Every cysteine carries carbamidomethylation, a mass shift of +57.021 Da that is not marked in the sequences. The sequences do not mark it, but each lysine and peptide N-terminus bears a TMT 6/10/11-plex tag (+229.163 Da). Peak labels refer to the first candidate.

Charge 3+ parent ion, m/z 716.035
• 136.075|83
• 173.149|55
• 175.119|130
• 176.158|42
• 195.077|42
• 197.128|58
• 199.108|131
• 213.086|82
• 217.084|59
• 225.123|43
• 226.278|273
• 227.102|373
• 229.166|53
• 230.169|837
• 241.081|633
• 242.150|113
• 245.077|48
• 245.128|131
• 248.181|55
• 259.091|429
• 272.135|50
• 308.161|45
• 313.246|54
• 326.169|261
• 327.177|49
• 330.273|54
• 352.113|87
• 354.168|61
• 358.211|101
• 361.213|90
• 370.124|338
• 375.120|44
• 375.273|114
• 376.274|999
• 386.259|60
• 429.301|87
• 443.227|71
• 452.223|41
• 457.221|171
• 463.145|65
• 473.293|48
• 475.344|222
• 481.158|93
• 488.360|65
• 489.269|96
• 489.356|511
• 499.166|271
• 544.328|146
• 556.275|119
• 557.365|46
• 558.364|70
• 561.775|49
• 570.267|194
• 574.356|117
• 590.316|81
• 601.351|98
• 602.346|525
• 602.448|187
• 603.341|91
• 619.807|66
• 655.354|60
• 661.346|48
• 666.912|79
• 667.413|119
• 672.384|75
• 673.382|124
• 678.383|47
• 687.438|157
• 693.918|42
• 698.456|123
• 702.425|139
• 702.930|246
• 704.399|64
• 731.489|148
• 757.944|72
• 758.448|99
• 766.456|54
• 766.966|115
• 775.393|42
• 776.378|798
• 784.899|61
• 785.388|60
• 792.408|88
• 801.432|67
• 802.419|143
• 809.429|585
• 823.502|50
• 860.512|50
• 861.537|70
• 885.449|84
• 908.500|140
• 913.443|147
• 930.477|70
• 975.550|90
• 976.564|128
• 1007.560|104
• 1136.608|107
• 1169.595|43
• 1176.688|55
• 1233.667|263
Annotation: [(175.119, "y1"), (452.223, "y3"), (809.429, "y6"), (908.500, "y7"), (1007.560, "y8"), (1136.608, "y9"), (1233.667, "y10"), (361.213, "b1"), (489.269, "b2"), (590.316, "b3"), (661.346, "b4"), (776.378, "b5"), (913.443, "b6"), (457.221, "b6^2+"), (570.267, "b8^2+"), (619.807, "b9^2+"), (272.135, "y2-17"), (792.408, "y6-17"), (885.449, "a6"), (308.161, "int PEV-18"), (326.169, "int PEV"), (358.211, "int PFL"), (136.075, "Y immonium"), (230.169, "whole tag")]
Proposed peptides:
- MQTADHPEVVPFLYNR (0.99)
Formula: C94[13C]4H149N24[15N]O27S | Monoisotopic mass: 2145.0880 Da | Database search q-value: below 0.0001 | Protein: Death domain-associated protein 6 (DAXX, Q9UER7) | Organism: Homo sapiens

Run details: Sampled organism(s): Homo sapiens. Sample details: strain: SaOS-2; material: osteosarcoma cells; tmt mix: MST4 overexpression and empty vector control, three replicates each. Proteins were cut into peptides with trypsin. Mass spectrometer: Orbitrap Fusion. Fragmentation method: HCD.